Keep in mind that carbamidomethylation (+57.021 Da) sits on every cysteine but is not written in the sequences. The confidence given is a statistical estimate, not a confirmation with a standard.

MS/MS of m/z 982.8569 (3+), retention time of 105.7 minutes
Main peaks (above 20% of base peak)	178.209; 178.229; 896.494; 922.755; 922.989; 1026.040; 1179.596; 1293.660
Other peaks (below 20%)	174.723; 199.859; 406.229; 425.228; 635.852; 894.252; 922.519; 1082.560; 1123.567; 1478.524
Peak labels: y3 at 425.228 | b7 at 896.494 | b16++ at 1026.040 | y8 at 1082.560 | y9 at 1179.596 | y10 at 1293.660
Likeliest peptide: KFVFFNIPQIQYKNPWVQIMMFK (0.90)
Mods: none; Elemental formula: C145H212N32O30S2; Theoretical neutral mass: 2945.5489 Da; Error: +0.0 ppm; Matched intensity: 37%; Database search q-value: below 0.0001; Precursor neutral mass: 2945.549 Da; Order not fixed by the main ion series: K1-I7, P8-K13, V17-M20, M21-K23

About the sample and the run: Sample origin: Homo sapiens. Conditions of this sample: strain: HEK293T; material: cells; genotype: mysterin RING finger and RZ finger mutant (H4014N/H4509A) overexpression; extract: K-ε-GG ubiquitin remnant peptide enrichment. enzyme=trypsin. Measured on Orbitrap Fusion Lumos (HCD).